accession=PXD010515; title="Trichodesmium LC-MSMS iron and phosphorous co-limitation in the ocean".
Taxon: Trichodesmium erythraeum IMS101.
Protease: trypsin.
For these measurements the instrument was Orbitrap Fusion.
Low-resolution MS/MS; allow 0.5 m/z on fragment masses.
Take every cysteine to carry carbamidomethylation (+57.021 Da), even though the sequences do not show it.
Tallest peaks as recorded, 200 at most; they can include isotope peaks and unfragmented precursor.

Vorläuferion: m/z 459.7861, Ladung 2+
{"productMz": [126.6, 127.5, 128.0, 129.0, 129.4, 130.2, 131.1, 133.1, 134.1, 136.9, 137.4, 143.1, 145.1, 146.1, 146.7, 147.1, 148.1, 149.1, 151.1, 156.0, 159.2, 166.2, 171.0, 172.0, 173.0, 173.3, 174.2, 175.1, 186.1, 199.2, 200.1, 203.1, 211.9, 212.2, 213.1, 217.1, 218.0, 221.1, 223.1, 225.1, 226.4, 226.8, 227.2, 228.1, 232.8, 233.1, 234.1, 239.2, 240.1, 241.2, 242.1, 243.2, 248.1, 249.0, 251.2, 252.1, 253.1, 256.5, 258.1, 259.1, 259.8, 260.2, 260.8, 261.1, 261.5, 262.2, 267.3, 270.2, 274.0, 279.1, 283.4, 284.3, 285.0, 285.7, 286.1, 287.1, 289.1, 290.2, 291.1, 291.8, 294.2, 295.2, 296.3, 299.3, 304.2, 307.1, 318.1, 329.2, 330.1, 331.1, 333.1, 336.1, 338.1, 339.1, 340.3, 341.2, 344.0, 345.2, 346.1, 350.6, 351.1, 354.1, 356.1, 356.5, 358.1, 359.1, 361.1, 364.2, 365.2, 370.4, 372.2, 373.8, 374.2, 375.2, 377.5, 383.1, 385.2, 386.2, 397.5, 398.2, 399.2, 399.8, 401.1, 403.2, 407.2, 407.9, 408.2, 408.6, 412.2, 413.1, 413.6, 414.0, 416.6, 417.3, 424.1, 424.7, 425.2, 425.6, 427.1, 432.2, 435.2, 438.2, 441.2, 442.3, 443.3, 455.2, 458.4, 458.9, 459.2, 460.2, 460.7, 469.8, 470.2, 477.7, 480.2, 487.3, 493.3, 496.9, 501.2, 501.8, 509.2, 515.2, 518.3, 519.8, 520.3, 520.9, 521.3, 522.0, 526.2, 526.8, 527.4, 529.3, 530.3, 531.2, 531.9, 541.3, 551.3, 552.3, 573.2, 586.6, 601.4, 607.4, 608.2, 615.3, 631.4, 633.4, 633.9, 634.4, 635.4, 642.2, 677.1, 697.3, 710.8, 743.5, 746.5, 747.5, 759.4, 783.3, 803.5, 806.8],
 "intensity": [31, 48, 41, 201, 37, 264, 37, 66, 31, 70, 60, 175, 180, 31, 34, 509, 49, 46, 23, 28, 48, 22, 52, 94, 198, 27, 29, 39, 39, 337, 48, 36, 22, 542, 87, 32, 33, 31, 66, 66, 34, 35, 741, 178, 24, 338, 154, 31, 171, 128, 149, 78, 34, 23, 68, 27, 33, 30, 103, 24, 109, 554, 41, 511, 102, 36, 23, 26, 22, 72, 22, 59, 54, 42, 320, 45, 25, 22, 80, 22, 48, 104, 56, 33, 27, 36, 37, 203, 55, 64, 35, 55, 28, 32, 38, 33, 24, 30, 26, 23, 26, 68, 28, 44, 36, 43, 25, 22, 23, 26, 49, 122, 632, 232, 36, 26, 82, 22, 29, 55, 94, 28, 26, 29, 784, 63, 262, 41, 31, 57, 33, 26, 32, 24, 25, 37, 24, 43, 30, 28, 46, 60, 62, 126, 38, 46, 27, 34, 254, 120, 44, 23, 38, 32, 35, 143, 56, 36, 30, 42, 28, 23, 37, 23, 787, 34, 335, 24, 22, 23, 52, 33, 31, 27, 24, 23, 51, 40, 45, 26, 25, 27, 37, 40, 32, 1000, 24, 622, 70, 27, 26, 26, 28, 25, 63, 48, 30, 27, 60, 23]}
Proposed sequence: DGILLFLK
Certainty: very high
Modified residues: none
Formula: C45H75N9O11
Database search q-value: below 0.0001
Protein match: Uncharacterized protein (Tery_3572, Q10YL8)
Residues: 39-46
Species: Trichodesmium erythraeum
Order taken from the database: none
Annotation: 129.0 y1-H2O, 145.1 a2, 147.1 y1, 173.0 b2, 242.1 y2-H2O, 258.1 a3, 260.2 y2, 286.1 b3, 374.2 y6++, 399.2 b4, 407.2 y3, 520.3 y4, 633.4 y5, 746.5 y6, 803.5 y7